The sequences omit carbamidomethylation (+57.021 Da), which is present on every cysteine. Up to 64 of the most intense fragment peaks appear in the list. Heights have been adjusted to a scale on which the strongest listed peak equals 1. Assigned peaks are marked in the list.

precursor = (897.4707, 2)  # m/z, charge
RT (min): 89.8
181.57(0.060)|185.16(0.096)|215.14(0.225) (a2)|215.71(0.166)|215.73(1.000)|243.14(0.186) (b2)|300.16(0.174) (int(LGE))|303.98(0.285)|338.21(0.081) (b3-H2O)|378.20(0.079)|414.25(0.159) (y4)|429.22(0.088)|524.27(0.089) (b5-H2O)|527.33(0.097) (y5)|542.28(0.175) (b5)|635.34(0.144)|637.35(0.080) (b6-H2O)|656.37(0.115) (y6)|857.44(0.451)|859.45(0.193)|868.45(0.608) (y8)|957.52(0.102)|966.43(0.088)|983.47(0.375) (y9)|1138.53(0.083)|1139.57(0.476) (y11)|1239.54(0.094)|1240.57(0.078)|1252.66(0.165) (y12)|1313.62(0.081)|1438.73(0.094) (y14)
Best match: ELLGELGVDPDELPAAR, near certain, 99%
Formula: C78H128N20O28; Theoretical neutral mass: 1792.9207 Da; Bonds covered: 9 of 16; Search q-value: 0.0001; Source protein: Integrin alpha FG-GAP repeat containing 2 (ITFG2, E1B7X1); Residues: 403-419; Observed mass: 1792.927 Da; Order not fixed by the main ion series: E1-L2, G4-E5, G7-V8, P10-D11, P14-R17

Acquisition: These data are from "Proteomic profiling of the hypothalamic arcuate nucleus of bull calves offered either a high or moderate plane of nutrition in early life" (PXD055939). Source species: Bos taurus. Recorded for this sample: material: hypothalamic arcuate nucleus. The digestion used trypsin. Mass spectrometer Q Exactive HF, fragmentation HCD.